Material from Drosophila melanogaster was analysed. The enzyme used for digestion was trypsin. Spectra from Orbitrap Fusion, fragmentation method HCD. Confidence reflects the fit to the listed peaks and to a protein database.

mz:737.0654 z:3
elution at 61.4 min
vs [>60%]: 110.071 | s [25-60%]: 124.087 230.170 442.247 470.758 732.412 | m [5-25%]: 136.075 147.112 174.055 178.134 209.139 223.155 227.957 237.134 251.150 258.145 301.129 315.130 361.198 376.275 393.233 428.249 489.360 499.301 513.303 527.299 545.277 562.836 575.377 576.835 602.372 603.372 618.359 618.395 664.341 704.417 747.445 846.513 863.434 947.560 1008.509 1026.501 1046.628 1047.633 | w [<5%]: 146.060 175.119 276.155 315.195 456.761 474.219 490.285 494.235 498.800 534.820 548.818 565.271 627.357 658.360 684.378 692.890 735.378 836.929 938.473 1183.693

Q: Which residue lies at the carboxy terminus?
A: K (lysine).

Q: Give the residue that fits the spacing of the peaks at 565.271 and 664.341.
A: The peaks are 99.070 apart, matching valine (V) with residue mass 99.068.

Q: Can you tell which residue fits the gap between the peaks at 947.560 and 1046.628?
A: Peak-to-peak difference 99.068; matches valine (V), residue mass 99.068.

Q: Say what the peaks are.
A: 110.07 imm H, 230.17 intact tag, 376.28 y1, 223.16 a2, 251.15 b2, 947.56 y6, 136.08 imm Y, 747.45 y4, 618.40 y3, 489.36 y2, 863.43 b8, 664.34 b6, 1026.50 b9, 361.20 b3-H2O, 846.51 y5, 301.13 int. YH, 315.13 int. QDA, 1046.63 y7, 209.14 int. HV-CO, 237.13 int. HV, 565.27 b5, 494.24 b4, 1183.69 y8, 735.38 b7

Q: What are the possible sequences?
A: HLQDAVAQYHVTVEELK[TMT6plex] - 0.99